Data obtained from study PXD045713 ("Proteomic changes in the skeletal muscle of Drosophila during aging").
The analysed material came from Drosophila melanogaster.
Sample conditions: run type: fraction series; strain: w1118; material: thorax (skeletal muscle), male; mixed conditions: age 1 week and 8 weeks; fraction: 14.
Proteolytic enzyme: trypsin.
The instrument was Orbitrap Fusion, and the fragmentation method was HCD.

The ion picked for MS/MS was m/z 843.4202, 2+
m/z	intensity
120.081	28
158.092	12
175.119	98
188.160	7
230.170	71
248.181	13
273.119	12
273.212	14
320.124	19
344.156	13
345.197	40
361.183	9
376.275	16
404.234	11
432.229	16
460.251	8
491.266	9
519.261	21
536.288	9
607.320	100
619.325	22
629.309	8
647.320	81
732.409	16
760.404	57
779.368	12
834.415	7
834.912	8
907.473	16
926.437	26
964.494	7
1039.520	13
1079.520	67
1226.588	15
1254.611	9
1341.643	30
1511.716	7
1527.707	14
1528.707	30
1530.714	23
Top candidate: (+229.16)-DSSQIFGDFVADR (confidence 99%)
PTMs: a TMT 6/10/11-plex tag on the N-terminus | Mass error: -0.1 ppm | Cleavages seen: 11 of 12 | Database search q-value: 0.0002 | Protein's organism: Drosophila melanogaster
Explained peaks:
120.081	28	immonium F
158.092	12	y1-NH3
175.119	98	y1
188.160	7	none
230.170	71	cleaved tag
248.181	13	none
273.119	12	y2-NH3
273.212	14	none
320.124	19	internal FGD
344.156	13	y3-NH3
345.197	40	b1
361.183	9	y3
376.275	16	none
404.234	11	a2
432.229	16	b2
460.251	8	y4
491.266	9	a3
519.261	21	b3
536.288	9	none
607.320	100	y5
619.325	22	a4
629.309	8	b4-H2O
647.320	81	b4
732.409	16	a5
760.404	57	b5
779.368	12	y7
834.415	7	precursor-H2O^2
834.912	8	precursor-NH3^2
907.473	16	b6
926.437	26	y8
964.494	7	b7
1039.520	13	y9
1079.520	67	b8
1226.588	15	b9
1254.611	9	y11
1341.643	30	y12
1511.716	7	b12
1527.707	14	none
1528.707	30	none
1530.714	23	none